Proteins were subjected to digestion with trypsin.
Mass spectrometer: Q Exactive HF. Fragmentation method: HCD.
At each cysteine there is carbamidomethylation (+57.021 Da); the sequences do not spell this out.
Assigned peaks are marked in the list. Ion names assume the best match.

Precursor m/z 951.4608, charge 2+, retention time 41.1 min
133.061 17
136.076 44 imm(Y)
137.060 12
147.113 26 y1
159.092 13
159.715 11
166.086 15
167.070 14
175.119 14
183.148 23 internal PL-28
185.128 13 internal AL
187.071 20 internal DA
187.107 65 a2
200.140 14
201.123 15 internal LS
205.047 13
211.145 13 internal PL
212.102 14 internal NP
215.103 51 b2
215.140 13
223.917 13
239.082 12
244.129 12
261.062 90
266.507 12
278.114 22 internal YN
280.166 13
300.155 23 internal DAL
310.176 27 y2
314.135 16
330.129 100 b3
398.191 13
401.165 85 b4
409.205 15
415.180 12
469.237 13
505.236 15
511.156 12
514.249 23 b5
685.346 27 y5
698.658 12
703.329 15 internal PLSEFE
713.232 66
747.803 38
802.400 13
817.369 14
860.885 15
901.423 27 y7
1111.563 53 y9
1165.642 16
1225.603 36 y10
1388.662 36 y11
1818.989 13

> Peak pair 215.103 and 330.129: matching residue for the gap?
Here the gap is 115.026, a match for aspartate (D) with its residue mass of 115.027.

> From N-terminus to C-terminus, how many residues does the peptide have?
It contains 16 residues.

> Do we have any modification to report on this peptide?
Negative.

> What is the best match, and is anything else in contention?
  DVDALYNPLSEFEVYK: 99%

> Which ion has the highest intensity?
mz=330.129; ion=b3; description=the first 3 residues (DVD), charge 1+

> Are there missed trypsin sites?
No, none.